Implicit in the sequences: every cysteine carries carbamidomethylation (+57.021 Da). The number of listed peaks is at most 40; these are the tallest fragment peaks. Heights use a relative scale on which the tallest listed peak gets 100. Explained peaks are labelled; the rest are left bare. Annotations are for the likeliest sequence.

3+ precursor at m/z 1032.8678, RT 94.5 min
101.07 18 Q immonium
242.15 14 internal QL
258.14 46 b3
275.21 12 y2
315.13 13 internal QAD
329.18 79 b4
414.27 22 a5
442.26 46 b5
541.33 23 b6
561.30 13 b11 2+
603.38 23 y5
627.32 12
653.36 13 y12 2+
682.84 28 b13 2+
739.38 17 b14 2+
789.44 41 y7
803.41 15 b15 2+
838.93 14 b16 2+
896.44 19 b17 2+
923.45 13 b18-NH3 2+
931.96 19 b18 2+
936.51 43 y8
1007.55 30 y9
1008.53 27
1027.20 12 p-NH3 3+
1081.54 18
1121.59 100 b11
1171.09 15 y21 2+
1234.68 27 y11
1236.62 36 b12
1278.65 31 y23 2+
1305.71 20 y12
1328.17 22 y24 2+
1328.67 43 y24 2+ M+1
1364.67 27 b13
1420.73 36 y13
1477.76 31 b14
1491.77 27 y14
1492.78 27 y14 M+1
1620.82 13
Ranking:
- SGLAIVSQHDLDQLQADAINAFGESLQKK (prob. 0.99)
Formula: C134H218N38O46 | Protein match: Nuclear pore complex protein Nup205 (NUP205, Q92621) | Protein positions: 1950-1978 | Neutral mass: 3095.582 Da | Order not fixed by the main ion series: S1-L3, S7-Q8, H9-L11, I19-N20, G23-E24, S25-Q27

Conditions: Biological source: Homo sapiens. Proteolysis was carried out with trypsin. How were the ions fragmented? By HCD.